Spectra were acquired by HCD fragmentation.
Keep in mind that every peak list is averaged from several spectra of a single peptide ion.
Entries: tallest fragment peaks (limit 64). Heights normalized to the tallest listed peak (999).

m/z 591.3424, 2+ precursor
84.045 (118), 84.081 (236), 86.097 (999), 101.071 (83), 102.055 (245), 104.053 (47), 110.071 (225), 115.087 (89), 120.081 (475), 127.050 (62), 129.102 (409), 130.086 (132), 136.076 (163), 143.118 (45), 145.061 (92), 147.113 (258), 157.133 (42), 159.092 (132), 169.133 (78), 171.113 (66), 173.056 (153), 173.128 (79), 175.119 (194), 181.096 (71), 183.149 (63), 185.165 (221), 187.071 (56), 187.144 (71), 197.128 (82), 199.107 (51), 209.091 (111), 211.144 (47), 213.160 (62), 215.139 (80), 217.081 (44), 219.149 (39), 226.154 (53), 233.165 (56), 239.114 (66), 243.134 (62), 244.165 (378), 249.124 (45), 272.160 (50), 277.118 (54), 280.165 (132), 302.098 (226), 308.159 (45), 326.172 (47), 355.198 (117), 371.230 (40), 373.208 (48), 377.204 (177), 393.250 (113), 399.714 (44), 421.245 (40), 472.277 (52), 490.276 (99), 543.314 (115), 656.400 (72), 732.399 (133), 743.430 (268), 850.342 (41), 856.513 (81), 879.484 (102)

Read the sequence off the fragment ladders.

Precursor m/z = 591.3424, charge = 2+, neutral mass = 1180.670 Da.

y series from the C-terminal end, starting value H2O + H+ (19.018):
y1 147.113: +128.095 = K
y2 244.165: +97.052 = P
y3 373.208: +129.043 = E
y4 472.277: +99.069 = V
y5 543.314: +71.037 = A
y6 656.400: +113.086 = L/I
y7 743.430: +87.030 = S
y8 856.513: +113.083 = L/I
MH+ exceeds the last y ion by 325.16, corresponding to a gap, left open

These singly charged ions give only part of the sequence: (325.16 Da)LSLAVEPK. L stands for leucine or isoleucine, which have the same mass.

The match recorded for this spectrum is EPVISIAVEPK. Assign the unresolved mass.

325.16: EPV, 325.164 by calculation
Total: 1180.670 Da calculated, 1180.670 Da from the precursor.

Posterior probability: 99%
Ions assigned:
E-H2O immonium	84.045
K-NH3 immonium	84.081
L/I immonium	86.097
a(1)	102.055
y(1)-H2O	129.102
y(1)-NH3	130.086
y(1)	147.113
a(2)	199.107
b(2)-H2O	209.091
y(2)-H2O	226.154
y(2)	244.165
y(5)^2+	272.160
b(3)-H2O	308.159
b(3)	326.172
y(3)-H2O	355.198
internal SIAV	371.230
y(3)	373.208
b(4)-H2O	421.245
y(4)	472.277
y(5)	543.314
y(6)	656.400
y(7)	743.430
y(8)	856.513